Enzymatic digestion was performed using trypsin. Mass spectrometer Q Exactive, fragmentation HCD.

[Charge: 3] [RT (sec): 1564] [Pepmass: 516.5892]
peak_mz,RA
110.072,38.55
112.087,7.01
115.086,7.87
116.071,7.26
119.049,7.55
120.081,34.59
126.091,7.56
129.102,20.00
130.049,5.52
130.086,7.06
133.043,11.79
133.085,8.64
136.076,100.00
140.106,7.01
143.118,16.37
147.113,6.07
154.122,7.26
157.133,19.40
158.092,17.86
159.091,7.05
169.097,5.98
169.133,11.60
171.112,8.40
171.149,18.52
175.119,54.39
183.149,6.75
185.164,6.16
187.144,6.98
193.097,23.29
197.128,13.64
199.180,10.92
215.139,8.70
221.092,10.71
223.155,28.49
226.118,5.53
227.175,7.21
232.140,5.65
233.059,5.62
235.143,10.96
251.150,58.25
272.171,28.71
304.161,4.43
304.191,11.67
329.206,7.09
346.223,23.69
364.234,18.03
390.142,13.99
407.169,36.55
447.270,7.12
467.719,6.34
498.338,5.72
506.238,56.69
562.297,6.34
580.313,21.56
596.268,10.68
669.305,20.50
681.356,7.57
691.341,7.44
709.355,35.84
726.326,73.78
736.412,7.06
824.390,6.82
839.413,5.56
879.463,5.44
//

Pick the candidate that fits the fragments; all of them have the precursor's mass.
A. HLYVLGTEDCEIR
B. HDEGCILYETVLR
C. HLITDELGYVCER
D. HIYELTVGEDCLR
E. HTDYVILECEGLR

C
Matched b and y ion counts: 2 for A, 1 for B, 12 for C, 3 for D and 1 for E.

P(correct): 99%
Matched peaks:
110.07,immonium H
112.09,immonium R-NH3
136.08,immonium Y
143.12,int. LG-CO
158.09,y1-NH3
171.11,int. LG
175.12,y1
187.14,int. IT-CO
193.10,int. GY-CO
197.13,int. IT-H2O
199.18,int. LI-CO
215.14,int. IT
221.09,int. GY
223.16,a2
227.18,int. LI
233.06,int. CE
251.15,b2
304.16,y2
346.22,b3-H2O
364.23,b3
390.14,y3-NH3
407.17,y3
447.27,b4-H2O
506.24,y4
562.30,b5-H2O
580.31,b5
669.31,y5
681.36,a6
691.34,b6-H2O
709.36,b6
726.33,y6
839.41,y7
879.46,b8